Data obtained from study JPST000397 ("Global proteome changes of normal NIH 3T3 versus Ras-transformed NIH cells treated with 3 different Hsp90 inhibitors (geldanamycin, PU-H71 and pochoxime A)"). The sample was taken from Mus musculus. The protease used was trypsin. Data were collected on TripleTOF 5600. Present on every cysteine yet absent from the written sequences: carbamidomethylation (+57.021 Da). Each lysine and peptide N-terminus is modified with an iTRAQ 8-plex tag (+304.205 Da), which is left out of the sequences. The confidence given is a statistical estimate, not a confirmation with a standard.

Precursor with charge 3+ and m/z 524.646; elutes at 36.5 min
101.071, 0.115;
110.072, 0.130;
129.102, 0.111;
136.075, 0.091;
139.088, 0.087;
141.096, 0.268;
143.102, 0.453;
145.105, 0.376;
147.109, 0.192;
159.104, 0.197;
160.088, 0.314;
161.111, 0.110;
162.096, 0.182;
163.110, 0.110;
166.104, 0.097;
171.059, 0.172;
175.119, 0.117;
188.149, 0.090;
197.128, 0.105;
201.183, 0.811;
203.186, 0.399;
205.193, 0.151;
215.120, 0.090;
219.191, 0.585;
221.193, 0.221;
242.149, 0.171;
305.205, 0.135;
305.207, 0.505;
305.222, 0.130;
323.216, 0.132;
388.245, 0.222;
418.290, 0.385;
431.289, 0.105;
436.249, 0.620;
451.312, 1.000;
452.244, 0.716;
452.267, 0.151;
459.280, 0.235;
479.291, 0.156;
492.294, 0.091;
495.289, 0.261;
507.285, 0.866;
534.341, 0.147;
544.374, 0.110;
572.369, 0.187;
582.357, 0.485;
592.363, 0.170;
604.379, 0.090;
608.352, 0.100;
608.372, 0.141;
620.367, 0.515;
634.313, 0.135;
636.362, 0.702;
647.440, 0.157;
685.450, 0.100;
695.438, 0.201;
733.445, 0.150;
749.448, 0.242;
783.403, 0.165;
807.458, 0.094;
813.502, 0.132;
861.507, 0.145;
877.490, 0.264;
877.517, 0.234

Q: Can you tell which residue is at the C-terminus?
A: Lysine, i.e. K.

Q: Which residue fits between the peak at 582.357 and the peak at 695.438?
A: The interval measures 113.081 and matches leucine or isoleucine (L/I), residue mass 113.084.

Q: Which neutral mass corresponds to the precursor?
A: Neutral mass: 1570.916 Da; formula: (m/z − 1.00728) × 3.

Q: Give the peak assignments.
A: 451.312 (y(1) +K) | 582.357 (y(2) +M) | 695.438 (y(3) +I) | 452.244 (b(1) +M[Oxidation]) | 636.362 (b(3) +AI) | 749.448 (b(4) +L) | 877.517 (b(5) +Q) | 459.280 (b(2)-CH4SO) | 572.369 (b(3)-CH4SO) | 685.450 (b(4)-CH4SO) | 495.289 (a(2)) | 608.372 (a(3)) | 101.071 (imm Q)

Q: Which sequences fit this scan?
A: M[Oxidation]AILQIMK
Est. probability: 95%

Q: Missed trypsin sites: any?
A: There are none.